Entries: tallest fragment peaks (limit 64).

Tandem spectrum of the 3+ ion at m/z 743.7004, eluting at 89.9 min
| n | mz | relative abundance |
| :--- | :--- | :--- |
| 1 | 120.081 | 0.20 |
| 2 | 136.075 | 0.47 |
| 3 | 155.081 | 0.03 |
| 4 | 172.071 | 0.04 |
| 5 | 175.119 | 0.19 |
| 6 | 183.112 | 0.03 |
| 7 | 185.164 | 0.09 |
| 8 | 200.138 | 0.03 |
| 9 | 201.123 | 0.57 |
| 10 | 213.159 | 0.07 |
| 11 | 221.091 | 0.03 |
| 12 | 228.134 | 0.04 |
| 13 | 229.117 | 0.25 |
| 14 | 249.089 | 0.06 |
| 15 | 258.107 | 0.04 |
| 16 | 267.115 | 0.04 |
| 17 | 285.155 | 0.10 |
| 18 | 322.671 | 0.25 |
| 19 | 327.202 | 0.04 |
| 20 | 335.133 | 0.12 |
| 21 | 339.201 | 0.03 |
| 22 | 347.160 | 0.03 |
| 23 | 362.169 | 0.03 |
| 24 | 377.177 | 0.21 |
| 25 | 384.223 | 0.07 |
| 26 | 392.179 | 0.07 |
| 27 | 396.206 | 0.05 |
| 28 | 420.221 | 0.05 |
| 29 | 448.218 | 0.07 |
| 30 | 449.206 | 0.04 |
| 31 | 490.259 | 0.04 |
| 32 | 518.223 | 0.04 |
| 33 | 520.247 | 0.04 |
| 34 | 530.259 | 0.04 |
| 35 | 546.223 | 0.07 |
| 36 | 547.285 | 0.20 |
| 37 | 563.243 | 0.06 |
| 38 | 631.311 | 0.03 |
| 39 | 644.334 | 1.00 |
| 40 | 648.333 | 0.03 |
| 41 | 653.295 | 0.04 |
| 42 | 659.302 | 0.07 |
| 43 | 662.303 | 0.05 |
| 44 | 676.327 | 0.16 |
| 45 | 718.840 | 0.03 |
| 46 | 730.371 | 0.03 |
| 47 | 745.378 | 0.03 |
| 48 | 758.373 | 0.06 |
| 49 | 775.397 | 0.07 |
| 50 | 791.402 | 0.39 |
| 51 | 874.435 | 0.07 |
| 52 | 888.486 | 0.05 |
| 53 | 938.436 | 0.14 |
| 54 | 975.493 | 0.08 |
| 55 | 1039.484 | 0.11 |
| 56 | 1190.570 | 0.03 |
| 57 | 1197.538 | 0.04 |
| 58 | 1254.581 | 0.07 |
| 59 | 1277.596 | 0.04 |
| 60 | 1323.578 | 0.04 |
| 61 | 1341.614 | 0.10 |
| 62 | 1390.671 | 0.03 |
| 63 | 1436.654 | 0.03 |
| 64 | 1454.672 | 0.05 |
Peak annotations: 175.119 = y1, 377.177 = y3, 490.259 = y4, 547.285 = y5, 644.334 = y6, 322.671 = y6^2+, 791.402 = y7, 396.206 = y7^2+, 938.436 = y8, 1039.484 = y9, 520.247 = y9^2+, 1197.538 = y11, 1254.581 = y12, 1341.614 = y13, 1454.672 = y14, 229.117 = b2, 392.179 = b3, 449.206 = b4, 563.243 = b5, 676.327 = b6, 775.397 = b7, 888.486 = b8, 530.259 = y5-17, 874.435 = y8-64, 975.493 = y9-64, 1190.570 = y12-64, 1323.578 = y13-18, 662.303 = y13-18^2+, 718.840 = y14-18^2+, 546.223 = b5-17, 659.302 = b6-17, 758.373 = b7-17, 201.123 = a2, 648.333 = a6, 155.081 = internal PG, 172.071 = internal GN, 185.164 = internal IV-28, 200.138 = internal NI-28, 213.159 = internal IV, 221.091 = internal YG, 228.134 = internal NI, 249.089 = internal TM[+15.9949], 285.155 = internal GNI, 327.202 = internal NIV, 335.133 = internal YGN, 384.223 = internal GNIV, 448.218 = internal LYGN, 120.081 = Imm-F, 136.075 = Imm-Y
Ranked matches:
#1 DLYGNIVLSGGTTM[+15.9949]FPGISDR [99%]
Bond coverage: 17 of 20
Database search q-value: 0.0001
Protein's organism: Marchantia polymorpha
Precursor neutral mass: 2228.079 Da

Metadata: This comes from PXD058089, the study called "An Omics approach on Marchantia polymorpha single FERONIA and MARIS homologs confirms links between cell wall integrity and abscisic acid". The specimen is from Marchantia polymorpha. Sample conditions: run type: fraction series; material: thallus with rhizoids; pooled conditions: Tak-1, Tak-2, Mpfer-1, Mpmri-1; extract: strong cation exchange fractionation; fraction: SCX fraction 6. Proteins were cut into peptides with trypsin. The spectra come from Q Exactive Plus, and fragmentation was by HCD.